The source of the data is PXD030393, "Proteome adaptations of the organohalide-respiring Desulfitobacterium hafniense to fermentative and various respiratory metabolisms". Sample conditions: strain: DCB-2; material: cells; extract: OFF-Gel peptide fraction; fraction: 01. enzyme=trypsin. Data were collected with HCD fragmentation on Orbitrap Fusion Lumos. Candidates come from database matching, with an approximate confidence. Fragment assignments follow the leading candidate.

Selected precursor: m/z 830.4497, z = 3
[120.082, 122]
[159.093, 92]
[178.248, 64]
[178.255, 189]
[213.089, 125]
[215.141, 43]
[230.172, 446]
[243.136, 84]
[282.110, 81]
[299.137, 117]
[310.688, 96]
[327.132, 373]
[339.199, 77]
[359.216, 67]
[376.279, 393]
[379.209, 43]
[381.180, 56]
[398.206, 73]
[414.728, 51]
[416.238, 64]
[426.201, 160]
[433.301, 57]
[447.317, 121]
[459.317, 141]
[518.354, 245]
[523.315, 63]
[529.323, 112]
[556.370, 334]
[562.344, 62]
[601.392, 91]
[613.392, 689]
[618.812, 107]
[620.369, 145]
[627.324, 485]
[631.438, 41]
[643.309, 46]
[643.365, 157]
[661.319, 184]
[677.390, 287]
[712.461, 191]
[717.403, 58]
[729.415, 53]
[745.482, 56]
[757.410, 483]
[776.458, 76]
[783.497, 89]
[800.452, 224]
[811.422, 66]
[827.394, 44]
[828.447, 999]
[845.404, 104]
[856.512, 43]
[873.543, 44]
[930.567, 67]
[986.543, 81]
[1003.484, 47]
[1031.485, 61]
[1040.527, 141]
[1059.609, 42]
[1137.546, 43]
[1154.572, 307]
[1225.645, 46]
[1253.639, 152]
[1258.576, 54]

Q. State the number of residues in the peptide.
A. Peptide length = 19 residues.

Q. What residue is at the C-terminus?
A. K = lysine.

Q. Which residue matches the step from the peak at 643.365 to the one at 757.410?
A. A residue mass of 114.043, that of asparagine (N), matches the observed gap of 114.045.

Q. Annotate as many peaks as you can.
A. 376.279: y1 +K(tmt), 523.315: y2 +M(ox), 620.369: y3 +P, 310.688: y3(2+), 677.390: y4 +G, 339.199: y4(2+), 776.458: y5 +V, 359.216: b1 +(tmt)-Q(deam), 416.238: b2 +G, 529.323: b3 +L, 643.365: b4 +N, 757.410: b5 +N, 828.447: b6 +A, 1040.527: b8 +PD, 1154.572: b9 +N, 1253.639: b10 +V, 459.317: y2-64, 556.370: y3-64, 613.392: y4-64, 712.461: y5-64, 783.497: y6-64, 930.567: y7-64, 1059.609: y8-64, 811.422: b6-17, 1137.546: b9-17, 729.415: a5, 800.452: a6, 1225.645: a10, 327.132: int(PDN), 426.201: int(PDNV), 120.082: imm F, 230.172: intact tag

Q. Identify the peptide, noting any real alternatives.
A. {"(tmt)-Q(deam)GLNNAPDNVLEFAVGPM(ox)K(tmt)": "98%"}